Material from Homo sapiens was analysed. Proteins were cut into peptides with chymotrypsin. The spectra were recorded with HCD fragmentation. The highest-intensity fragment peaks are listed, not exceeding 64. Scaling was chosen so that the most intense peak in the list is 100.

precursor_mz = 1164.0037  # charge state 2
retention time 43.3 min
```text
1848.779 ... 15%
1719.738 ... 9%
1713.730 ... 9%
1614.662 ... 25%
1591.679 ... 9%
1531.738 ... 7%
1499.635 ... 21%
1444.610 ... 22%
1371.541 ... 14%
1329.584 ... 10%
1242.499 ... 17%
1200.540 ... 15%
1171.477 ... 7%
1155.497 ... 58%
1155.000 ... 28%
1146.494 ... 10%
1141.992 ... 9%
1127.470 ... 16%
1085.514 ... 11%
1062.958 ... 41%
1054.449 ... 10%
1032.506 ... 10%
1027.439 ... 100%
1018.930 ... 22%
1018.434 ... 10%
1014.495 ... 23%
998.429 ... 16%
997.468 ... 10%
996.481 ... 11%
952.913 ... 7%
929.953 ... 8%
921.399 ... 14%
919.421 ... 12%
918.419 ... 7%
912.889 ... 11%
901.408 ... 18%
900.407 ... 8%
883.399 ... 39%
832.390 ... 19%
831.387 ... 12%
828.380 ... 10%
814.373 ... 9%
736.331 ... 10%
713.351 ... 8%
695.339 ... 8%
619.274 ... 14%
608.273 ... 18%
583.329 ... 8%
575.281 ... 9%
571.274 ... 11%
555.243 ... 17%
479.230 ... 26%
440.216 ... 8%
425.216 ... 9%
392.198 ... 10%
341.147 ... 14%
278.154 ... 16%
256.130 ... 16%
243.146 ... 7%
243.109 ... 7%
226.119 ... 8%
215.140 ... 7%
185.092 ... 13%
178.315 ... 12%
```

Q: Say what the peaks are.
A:
278.154 → y2
392.198 → y3
479.230 → y4
608.273 → y5
736.331 → y6
883.399 → y7
998.429 → y8
1127.470 → y9
1242.499 → y10
1371.541 → y11
1499.635 → y12
1614.662 → y13
1713.730 → y14
921.399 → y15^2
1027.439 → y17^2
1062.958 → y18^2
713.351 → b7
828.380 → b8
1085.514 → b10
1200.540 → b11
1329.584 → b12
1444.610 → b13
1591.679 → b14
1719.738 → b15
1848.779 → b16
912.889 → y15-NH3^2
1018.434 → y17-H2O^2
1018.930 → y17-NH3^2
1054.449 → y18-NH3^2
185.092 → b2-H2O
256.130 → b3-H2O
695.339 → b7-H2O
1155.000 → p-H2O^2
1155.497 → p-NH3^2
243.146 → NK internal
341.147 → PDQ internal
440.216 → PDQV internal
555.243 → PDQVD internal

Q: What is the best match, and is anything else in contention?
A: TTAPDQVDKEDEDFQESNKM - 0.99

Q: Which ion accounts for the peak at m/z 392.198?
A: The peak at m/z 392.198 is the ion y3, which here means the last 3 residues (NKM), charge 1+.

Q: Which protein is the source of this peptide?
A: Ceruloplasmin (CP, P00450), residues 601 to 620.

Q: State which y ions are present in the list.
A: y2, y3, y4, y5, y6, y7, y8, y9, y10, y11, y12, y13, y14, y15, y17 and y18.